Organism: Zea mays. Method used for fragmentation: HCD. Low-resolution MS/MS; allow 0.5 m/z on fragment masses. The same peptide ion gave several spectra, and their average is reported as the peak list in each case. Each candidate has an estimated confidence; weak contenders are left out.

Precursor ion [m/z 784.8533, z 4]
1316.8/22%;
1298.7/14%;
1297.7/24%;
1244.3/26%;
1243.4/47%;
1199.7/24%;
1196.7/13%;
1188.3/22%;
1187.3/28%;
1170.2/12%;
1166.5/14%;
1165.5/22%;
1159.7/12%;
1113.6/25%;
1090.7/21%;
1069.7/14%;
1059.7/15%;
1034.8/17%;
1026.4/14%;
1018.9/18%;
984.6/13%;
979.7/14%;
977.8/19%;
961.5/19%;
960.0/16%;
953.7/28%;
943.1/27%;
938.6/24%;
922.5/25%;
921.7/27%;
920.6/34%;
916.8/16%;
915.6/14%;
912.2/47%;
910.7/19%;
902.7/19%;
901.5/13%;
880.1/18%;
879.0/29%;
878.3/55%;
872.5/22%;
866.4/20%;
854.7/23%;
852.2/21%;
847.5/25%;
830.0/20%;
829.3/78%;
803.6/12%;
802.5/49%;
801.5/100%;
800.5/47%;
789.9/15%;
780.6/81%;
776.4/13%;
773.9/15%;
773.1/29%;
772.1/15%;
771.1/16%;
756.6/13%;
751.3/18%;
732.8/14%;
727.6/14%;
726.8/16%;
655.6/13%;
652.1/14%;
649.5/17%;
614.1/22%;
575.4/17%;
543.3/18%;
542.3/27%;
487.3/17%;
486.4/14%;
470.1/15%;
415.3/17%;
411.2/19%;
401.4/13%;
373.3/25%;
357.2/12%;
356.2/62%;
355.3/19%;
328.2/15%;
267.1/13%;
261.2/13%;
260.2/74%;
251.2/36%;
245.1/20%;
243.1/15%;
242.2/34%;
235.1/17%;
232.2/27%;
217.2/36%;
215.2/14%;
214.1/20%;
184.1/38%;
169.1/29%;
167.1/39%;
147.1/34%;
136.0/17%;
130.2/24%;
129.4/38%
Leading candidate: Q[Deamidated]MLMFSSDQDLHEYITEEHPEWELK (confidence 0.98)
Elemental formula: C139H202N32O47S2 | Explained intensity: 38%
Labelled peaks: immonium Y at 136.0; y1 at 147.1; y2-H2O at 242.2; y2 at 260.2; b3-H2O at 356.2; b3-H2O iso1 at 357.2; y6^2 at 401.4; b4-H2O at 487.3; y4 at 575.4; y10^2 or b11^2 at 649.5; parent-H2O^4 at 780.6; y19^3 at 800.5; y6 at 801.5; y6 iso1 at 802.5; y20^3 at 829.3; y13^2 at 852.2; y21^3 at 878.3; y14^2 or b15^2 at 920.6; y7 at 938.6; y16^2 at 1034.8; y9 at 1196.7; y19^2 at 1199.7; y20^2 at 1243.4; y10 or b11 at 1297.7; y21^2 at 1316.8